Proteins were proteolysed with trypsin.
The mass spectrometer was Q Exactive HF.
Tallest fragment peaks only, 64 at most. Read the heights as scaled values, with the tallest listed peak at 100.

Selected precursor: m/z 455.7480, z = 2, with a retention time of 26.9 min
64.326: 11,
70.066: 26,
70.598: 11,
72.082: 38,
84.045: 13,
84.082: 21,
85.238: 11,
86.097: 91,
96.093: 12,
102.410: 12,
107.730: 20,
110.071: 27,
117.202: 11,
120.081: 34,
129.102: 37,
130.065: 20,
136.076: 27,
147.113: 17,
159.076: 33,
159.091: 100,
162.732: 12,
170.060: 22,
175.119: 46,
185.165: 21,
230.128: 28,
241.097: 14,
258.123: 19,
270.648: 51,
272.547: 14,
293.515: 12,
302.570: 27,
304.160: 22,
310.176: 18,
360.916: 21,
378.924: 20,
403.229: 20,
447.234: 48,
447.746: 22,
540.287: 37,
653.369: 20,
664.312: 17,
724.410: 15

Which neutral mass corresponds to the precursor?
909.481 Da, which is the difference m/z − 1.00728 multiplied by 2.

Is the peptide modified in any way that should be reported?
Negative.

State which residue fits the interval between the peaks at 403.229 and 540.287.
That is a gap of 137.058, so it matches histidine (H) (residue mass 137.059).

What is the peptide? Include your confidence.
WAIHVER (0.99)

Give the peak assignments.
175.119: y1, 304.160: y2, 403.229: y3, 540.287: y4, 270.648: y4^2, 653.369: y5, 724.410: y6, 258.123: b2, 230.128: a2, 447.234: prec-NH3^2, 72.082: Imm-V, 84.045: Imm-E-H2O, 86.097: Imm-L/I, 110.071: Imm-H, 159.091: Imm-W

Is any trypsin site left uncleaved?
No site was missed.

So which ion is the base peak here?
Identity of m/z 159.091: Imm-W - the immonium ion of tryptophan.